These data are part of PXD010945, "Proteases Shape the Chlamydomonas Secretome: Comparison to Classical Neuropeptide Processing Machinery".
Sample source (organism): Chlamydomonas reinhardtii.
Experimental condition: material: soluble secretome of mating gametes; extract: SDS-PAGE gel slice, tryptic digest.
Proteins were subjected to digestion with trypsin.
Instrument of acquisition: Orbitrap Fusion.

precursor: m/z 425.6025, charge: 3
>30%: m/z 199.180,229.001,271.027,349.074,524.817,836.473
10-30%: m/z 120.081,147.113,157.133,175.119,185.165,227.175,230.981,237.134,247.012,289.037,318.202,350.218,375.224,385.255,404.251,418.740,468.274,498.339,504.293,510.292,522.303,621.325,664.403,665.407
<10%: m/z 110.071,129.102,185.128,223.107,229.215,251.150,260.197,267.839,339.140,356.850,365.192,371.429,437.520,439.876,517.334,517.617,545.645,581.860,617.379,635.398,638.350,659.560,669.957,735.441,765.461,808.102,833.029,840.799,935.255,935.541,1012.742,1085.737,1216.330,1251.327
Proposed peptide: LIIVSNHLPLR
Chance of being right: 0.99
Modifications: none
Monoisotopic mass: 1273.7870 Da
Matched intensity: 29%
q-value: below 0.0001
Precursor neutral mass: 1273.786 Da
Residues whose order the peaks leave open: P9-L10
Interpreted peaks: {"110.07": "immonium H", "175.12": "y_1", "199.18": "a_2", "227.18": "b_2", "318.20": "y_5(2+)", "339.14": "internal SNH", "365.19": "internal NHL", "375.22": "y_6(2+)", "385.26": "y_3", "418.74": "y_7(2+)", "468.27": "y_8(2+)", "498.34": "y_4", "524.82": "y_9(2+)", "635.40": "y_5", "836.47": "y_7", "935.54": "y_8"}
Probably mixed in: VHLATLQSYLK [z=3] - y_1 147.11, b_2 237.13, y_2 260.20, b_3 350.22, y_4 510.29, b_5 522.30, y_5 638.35